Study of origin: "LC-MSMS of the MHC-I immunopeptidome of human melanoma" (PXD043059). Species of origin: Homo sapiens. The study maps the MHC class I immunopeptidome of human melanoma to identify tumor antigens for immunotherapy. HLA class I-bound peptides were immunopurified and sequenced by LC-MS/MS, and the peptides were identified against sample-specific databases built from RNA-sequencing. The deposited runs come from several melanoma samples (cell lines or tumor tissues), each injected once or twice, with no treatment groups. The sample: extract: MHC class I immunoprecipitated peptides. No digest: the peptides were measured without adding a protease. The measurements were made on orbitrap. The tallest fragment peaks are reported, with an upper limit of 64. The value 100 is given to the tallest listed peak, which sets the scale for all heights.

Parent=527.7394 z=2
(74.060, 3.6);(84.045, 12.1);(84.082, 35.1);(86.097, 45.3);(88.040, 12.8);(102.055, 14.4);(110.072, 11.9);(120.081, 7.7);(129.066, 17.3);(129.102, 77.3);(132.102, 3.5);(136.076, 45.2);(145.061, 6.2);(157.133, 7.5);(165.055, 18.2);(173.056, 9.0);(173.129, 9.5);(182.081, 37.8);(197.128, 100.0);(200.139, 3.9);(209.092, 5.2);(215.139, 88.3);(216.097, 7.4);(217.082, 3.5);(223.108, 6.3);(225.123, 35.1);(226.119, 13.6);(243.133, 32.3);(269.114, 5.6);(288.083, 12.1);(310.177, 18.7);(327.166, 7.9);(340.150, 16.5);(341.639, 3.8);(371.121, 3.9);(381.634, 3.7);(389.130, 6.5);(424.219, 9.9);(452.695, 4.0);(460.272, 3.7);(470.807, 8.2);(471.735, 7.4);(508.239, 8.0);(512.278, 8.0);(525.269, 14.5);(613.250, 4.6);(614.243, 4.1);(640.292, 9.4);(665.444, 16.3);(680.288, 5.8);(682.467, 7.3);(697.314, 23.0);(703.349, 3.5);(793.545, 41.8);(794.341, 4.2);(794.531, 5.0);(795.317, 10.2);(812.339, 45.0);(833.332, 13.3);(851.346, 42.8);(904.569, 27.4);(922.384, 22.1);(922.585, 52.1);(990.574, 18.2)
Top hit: EIDGDTNKY
Conf.: very strong, 99%
Modifications: none
Molecular formula: C44H67N11O19
Mass error: +2.6 ppm
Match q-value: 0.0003
Protein's organism: Homo sapiens
Order not fixed by the main ion series: E1-I2
Ion assignments:
T immonium	74.060
E-H2O immonium	84.045
K-NH3 immonium	84.082
L/I immonium	86.097
D immonium	88.040
a1	102.055
Y immonium	136.076
internal-DG-CO	145.061
internal-DG	173.056
y1	182.081
a2	215.139
internal-TN	216.097
internal-DT	217.082
b2-H2O	225.123
b2	243.133
internal-DGD	288.083
y2	310.177
b3-H2O	340.150
internal-DGDT	389.130
y3	424.219
y4-NH3	508.239
y4	525.269
b6-H2O	613.250
y5	640.292
y6-NH3	680.288
y6	697.314
y7-NH3	795.317
y7	812.339